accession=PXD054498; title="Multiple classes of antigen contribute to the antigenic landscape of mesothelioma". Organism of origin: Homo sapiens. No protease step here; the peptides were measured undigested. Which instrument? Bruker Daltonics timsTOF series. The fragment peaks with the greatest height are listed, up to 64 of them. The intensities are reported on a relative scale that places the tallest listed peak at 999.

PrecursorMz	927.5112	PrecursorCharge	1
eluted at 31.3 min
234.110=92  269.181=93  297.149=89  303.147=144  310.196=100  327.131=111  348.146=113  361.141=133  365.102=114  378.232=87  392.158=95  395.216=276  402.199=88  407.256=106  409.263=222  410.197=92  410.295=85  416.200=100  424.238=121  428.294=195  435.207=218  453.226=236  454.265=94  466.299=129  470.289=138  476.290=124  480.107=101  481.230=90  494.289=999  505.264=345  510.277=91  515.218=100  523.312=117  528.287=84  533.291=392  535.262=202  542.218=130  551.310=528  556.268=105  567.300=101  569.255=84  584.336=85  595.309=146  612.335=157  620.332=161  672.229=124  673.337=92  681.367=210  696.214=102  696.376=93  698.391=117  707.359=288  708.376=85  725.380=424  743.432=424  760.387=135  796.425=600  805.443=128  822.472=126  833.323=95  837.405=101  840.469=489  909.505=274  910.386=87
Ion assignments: [(395.22, "b4"), (407.26, "int(PPLV)"), (416.20, "y5-H2O"), (454.27, "int(PLVGS)"), (466.30, "a5"), (476.29, "b5-H2O"), (494.29, "b5"), (523.31, "a6"), (533.29, "y6"), (551.31, "b6"), (620.33, "b7-H2O"), (707.36, "b8-H2O"), (725.38, "b8"), (743.43, "y8"), (796.43, "b9"), (822.47, "y9-H2O"), (840.47, "y9"), (909.51, "precursor-H2O")]
ID: SPPLVGSSAL
Posterior probability: 99%
Precursor mass error: -3.6 ppm | Share of listed intensity explained: 50% | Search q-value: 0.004 | Taxon: Homo sapiens | Observed mass: 926.504 Da | Order not fixed by the main ion series: P3-L4